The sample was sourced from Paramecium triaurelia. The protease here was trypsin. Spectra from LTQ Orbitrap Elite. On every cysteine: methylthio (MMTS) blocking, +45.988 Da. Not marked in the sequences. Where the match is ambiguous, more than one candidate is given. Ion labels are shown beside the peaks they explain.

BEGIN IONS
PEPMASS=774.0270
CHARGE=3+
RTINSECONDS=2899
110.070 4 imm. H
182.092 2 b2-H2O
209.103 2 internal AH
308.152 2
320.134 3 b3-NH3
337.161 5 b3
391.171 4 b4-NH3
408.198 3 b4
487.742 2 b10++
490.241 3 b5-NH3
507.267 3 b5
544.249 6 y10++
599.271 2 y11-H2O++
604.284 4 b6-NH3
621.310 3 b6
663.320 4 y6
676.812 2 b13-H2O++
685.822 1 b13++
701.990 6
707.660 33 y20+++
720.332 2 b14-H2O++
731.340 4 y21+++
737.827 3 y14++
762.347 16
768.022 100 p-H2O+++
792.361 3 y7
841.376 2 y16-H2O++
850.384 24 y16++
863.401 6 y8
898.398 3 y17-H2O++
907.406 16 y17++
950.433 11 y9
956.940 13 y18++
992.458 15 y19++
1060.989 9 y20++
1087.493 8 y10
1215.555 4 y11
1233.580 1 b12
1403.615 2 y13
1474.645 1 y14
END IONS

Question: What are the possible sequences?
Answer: QAHAVNPQAGMQHSAESWGTGR - 99%